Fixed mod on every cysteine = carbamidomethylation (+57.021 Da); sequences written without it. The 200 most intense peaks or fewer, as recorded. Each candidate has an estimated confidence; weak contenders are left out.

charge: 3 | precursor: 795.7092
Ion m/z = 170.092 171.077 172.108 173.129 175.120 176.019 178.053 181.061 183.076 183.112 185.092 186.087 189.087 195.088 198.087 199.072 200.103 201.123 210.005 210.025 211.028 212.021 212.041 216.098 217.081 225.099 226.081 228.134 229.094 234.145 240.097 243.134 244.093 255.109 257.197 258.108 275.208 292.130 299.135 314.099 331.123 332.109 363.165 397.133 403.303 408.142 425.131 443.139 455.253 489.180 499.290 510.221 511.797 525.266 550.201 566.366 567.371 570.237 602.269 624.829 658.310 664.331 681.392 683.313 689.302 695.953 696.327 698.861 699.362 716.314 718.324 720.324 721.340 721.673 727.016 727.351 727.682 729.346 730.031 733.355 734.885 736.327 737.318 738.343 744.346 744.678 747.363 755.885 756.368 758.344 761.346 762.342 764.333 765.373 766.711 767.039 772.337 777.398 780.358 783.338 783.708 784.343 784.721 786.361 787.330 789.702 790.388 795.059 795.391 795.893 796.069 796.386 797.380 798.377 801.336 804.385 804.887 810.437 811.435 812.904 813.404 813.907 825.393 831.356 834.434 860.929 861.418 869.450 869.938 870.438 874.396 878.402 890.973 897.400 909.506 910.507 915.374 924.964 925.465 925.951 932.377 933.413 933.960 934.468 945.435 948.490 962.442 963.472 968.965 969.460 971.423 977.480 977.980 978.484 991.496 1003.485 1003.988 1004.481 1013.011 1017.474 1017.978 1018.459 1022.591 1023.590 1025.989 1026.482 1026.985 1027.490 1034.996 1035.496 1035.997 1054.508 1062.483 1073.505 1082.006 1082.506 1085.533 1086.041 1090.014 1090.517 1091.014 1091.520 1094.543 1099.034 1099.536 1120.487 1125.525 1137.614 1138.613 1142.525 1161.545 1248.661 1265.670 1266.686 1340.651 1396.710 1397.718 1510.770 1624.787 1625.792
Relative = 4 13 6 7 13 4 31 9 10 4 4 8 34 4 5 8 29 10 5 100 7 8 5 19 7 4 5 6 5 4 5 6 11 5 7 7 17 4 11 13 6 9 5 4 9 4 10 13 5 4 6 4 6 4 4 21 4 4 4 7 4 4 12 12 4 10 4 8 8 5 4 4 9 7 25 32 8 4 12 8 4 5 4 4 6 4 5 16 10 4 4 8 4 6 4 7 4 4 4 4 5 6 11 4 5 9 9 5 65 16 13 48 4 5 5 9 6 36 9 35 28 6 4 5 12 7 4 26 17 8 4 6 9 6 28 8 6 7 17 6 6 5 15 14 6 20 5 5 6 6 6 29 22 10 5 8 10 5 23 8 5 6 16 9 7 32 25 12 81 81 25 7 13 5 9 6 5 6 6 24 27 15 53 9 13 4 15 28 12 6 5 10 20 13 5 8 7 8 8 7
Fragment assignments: y2 at 275.208 | y3 at 403.303 | y4 at 566.366 | y5 at 681.392 | y6 at 810.437 | y7 at 909.506 | y7 2+ at 455.253 | y8 at 1022.591 | y8 2+ at 511.797 | y9 at 1137.614 | y10 at 1265.670 | y11 at 1396.710 | y11 2+ at 698.861 | y12 at 1510.770 | y12 2+ at 755.885 | y13 at 1624.787 | y13 2+ at 812.904 | y14 2+ at 869.450 | y15 2+ at 933.960 | y16 2+ at 977.480 | y17 2+ at 1034.996 | y18 2+ at 1099.034 | b2 at 189.087 | y2-H2O at 257.197 | y10-NH3 at 1248.661 | y10-NH3 2+ at 624.829 | y12-NH3 2+ at 747.363 | y13-NH3 2+ at 804.385 | y14-NH3 2+ at 860.929 | y15-H2O 2+ at 924.964 | y15-NH3 2+ at 925.465 | y16-NH3 2+ at 968.965 | y17-H2O 2+ at 1025.989 | y17-NH3 2+ at 1026.482 | y18-H2O 2+ at 1090.014 | y18-NH3 2+ at 1090.517 | b2-H2O at 171.077 | b3-H2O at 299.135 | p-H2O 3+ at 789.702 | int(SQ-H2O) at 198.087 | int(SE-H2O) at 199.072 | int(SQ) at 216.098 | int(SE) at 217.081 | int(LN) at 228.134 | int(NN) at 229.094 | int(EL) at 243.134 | int(QN[+0.9840]) at 244.093 | int(N[+0.9840]SE-H2O) at 314.099 | int(SQN[+0.9840]) at 331.123 | int(N[+0.9840]SE) at 332.109 | int(EDY) at 408.142 | int(NMQD) at 489.180 | y4 iso1 at 567.371 | y11 2+ iso1 at 699.362 | y13-NH3 2+ iso1 at 804.887 | y6 iso1 at 811.435 | y13 2+ iso1 at 813.404 | y13 2+ iso2 at 813.907 | y7 iso1 at 910.507 | y15 2+ iso1 at 934.468 | y16-NH3 2+ iso1 at 969.460 | y16 2+ iso1 at 977.980 | y16 2+ iso2 at 978.484 | y8 iso1 at 1023.590 | y17-NH3 2+ iso1 at 1026.985 | y17-NH3 2+ iso2 at 1027.490 | y17 2+ iso1 at 1035.496 | y17 2+ iso2 at 1035.997 | y18-NH3 2+ iso1 at 1091.014 | y18-NH3 2+ iso2 at 1091.520 | y18 2+ iso1 at 1099.536 | y9 iso1 at 1138.613 | y11 iso1 at 1397.718 | y13 iso1 at 1625.792
Matches:
1. TSQN[+0.9840]SELNNMQDLVEDYKKK (98%)
Modified residues: deamidation on N4; Elemental formula: C99H161N27O39S; Intensity explained: 49%; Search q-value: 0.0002; Protein match: Keratin, type II cytoskeletal 2 epidermal (KRT2, P35908); Protein positions: 248-267

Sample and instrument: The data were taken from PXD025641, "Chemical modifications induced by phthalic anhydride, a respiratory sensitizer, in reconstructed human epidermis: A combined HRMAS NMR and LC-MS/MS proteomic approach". The sample originates from Homo sapiens. The sample: material: reconstructed human epidermis. The digesting enzyme was trypsin. Instrument | Q Exactive HF.